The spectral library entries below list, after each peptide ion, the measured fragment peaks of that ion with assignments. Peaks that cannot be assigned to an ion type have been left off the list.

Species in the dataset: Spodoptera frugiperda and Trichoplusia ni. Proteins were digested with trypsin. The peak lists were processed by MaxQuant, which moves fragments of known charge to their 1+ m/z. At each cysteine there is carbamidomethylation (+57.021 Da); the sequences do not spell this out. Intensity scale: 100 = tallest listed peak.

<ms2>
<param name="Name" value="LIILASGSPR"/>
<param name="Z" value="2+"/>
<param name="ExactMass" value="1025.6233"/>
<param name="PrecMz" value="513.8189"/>
<mz>800.465 687.379 574.295 503.257 416.226 411.297 340.260 298.214 272.171 255.146 227.176 199.181 175.119</mz>
<ab>100 81 84 31 8 5 20 6 6 7 60 55 23</ab>
<assignment>"y8+" "y7+" "y6+" "y5+" "y4+" "int. IILA" "b3+" "int. ILA" "y2+" "y2-NH3+" "b2+" "a2+" "y1+"</assignment>
</ms2>
P(correct): 99%

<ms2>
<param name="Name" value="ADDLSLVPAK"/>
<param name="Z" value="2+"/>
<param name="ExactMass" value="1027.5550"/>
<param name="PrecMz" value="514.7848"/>
<mz>957.524 842.503 727.473 614.389 527.357 502.213 484.203 429.237 415.180 414.271 387.189 316.151 315.203 302.099 298.141 297.190 231.060 229.118 218.151 201.124 200.139 187.072 169.097 159.076 147.113 130.086 129.102</mz>
<ab>5 19 8 47 7 3 4 2 1 14 3 3 100 43 3 1 2 4 8 13 1 23 4 12 10 1 4</ab>
<assignment>"y9+" "y8+" "y7+" "y6+" "y5+" "b5+" "b5-H2O+" "int. DLSL" "b4+" "y4+" "a4+" "int. DLS" "y3+" "b3+" "int. DLS-H2O" "y3-H2O+" "int. DD" "int. DL" "y2+" "y2-NH3+" "y2-H2O+" "b2+" "int. PA" "a2+" "y1+" "y1-NH3+" "y1-H2O+"</assignment>
</ms2>
P(correct): 99%

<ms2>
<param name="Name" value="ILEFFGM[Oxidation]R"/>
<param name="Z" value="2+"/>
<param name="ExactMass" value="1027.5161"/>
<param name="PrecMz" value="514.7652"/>
<mz>915.443 851.441 802.356 738.356 673.313 609.315 526.246 462.248 379.177 356.218 227.175 199.181 175.119 120.081</mz>
<ab>18 20 80 100 32 29 13 5 15 7 27 69 6 8</ab>
<assignment>"y7+" "y7-CH4SO+" "y6+" "y6-CH4SO+" "y5+" "y5-CH4SO+" "y4+" "y4-CH4SO+" "y3+" "b3+" "b2+" "a2+" "y1+" "imm F"</assignment>
</ms2>
P(correct): 99%